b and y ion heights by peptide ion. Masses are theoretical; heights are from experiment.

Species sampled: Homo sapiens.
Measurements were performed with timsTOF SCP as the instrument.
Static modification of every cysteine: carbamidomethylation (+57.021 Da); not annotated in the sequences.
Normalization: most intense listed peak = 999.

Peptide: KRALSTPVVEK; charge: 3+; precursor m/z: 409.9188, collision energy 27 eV
276.155:611 = y2,
286.176:51 = y5++,
375.224:480 = y3,
469.325:308 = b4,
474.292:999 = y4,
571.345:548 = y5,
657.404:622 = b6

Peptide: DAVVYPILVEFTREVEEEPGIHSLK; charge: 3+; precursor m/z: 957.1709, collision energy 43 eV
286.140:999 = b3,
347.229:201 = y3,
385.208:310 = b4,
484.288:377 = y4,
505.269:257 = y9++,
548.271:350 = b5,
619.325:477 = y11++,
645.324:380 = b6,
751.446:34 = y7,
761.897:89 = y13++,
871.492:216 = b8,
880.489:160 = y8,
950.476:78 = y16++,
1056.552:287 = y18++,
1161.621:388 = y20++,
1243.152:388 = y21++,
1292.687:201 = y22++,
1522.786:34 = y13

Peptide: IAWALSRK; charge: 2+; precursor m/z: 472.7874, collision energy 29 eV
371.208:311 = b3,
390.246:343 = y3,
442.245:68 = b4,
503.330:298 = y4,
555.329:132 = b5,
574.367:999 = y5,
760.446:411 = y6,
798.462:205 = b7,
831.484:163 = y7

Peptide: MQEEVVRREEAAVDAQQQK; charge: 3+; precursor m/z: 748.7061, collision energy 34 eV
260.106:436 = b2,
275.171:999 = y2,
403.230:539 = y3,
531.289:412 = y4,
602.326:630 = y5,
643.812:551 = b10++,
821.896:672 = b14++,
921.444:509 = b16++,
958.495:612 = y9,
985.473:636 = b17++,
1049.503:454 = b18++

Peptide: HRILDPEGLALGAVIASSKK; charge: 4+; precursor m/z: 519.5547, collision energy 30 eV
275.208:185 = y2,
294.167:174 = b2,
317.200:237 = y6++,
318.185:336 = b5++,
362.240:370 = y3,
366.711:235 = b6++,
366.734:192 = y7++,
407.251:169 = b3,
431.233:598 = b7++,
449.272:677 = y4,
459.743:589 = b8++,
487.306:198 = y10++,
516.285:365 = b9++,
520.309:561 = y5,
520.335:201 = b4,
551.804:999 = b10++,
579.366:223 = y12++,
607.877:257 = y13++,
608.346:219 = b11++,
633.393:841 = y6,
635.362:363 = b5,
636.857:406 = b12++,
672.375:313 = b13++,
672.398:239 = y14++,
720.925:293 = y15++,
732.415:183 = b6,
732.461:354 = y7,
803.499:221 = y8,
860.520:291 = y9,
861.458:165 = b7,
891.522:214 = y18++,
918.479:216 = b8,
973.604:117 = y10,
1031.563:264 = b9,
1044.641:149 = y11,
1102.600:180 = b10,
1214.747:156 = y13,
1215.684:151 = b11,
1343.743:45 = b13

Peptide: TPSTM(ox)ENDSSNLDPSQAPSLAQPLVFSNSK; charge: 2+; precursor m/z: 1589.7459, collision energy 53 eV
582.288:999 = y5,
777.308:544 = b7,
891.493:755 = y8,
892.335:888 = b8,
979.367:721 = b9,
1019.552:411 = y9,
1387.758:255 = y13,
1408.553:400 = b13

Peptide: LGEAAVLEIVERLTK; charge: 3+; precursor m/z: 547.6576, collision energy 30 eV
300.155:546 = b3,
517.346:663 = y4,
541.298:462 = b6,
635.890:697 = y11++,
646.388:999 = y5,
671.409:630 = y12++,
745.457:588 = y6,
764.441:688 = y14++,
858.541:327 = y7,
987.583:76 = y8

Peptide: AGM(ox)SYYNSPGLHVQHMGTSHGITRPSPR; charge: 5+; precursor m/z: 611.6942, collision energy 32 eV
276.101:404 = b3,
604.828:316 = y11++,
633.339:999 = y12++,
689.260:217 = b6,
767.389:497 = y14++,
803.303:419 = b7,
831.418:523 = y15++,
880.952:476 = y16++,
883.511:513 = y8

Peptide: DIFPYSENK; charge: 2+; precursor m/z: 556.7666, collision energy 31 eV
229.118:100 = b2,
261.156:146 = y2,
376.187:206 = b3,
390.198:57 = y3,
473.239:44 = b4,
477.230:230 = y4,
640.294:317 = y5,
723.335:33 = b6,
737.346:999 = y6,
884.415:248 = y7

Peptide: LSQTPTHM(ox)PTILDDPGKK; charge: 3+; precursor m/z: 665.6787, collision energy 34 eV
275.208:292 = y2,
329.182:364 = b3,
332.229:320 = y3,
386.714:559 = y7++,
429.282:999 = y4,
430.230:172 = b4,
542.306:388 = y10++,
544.309:356 = y5,
555.766:200 = b10++,
659.336:400 = y6,
765.389:256 = b7,
772.420:384 = y7,
783.403:288 = y14++,
783.877:324 = b14++,
833.927:256 = y15++,
885.504:356 = y8,
897.956:340 = y16++,
941.472:284 = y17++,
1083.604:368 = y10

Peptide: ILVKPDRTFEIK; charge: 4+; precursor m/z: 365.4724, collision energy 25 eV
227.175:899 = b2,
260.197:612 = y2,
503.272:999 = y8++,
567.319:240 = y9++,
637.356:550 = y5,
793.457:294 = y6,
908.484:658 = y7,
1005.536:914 = y8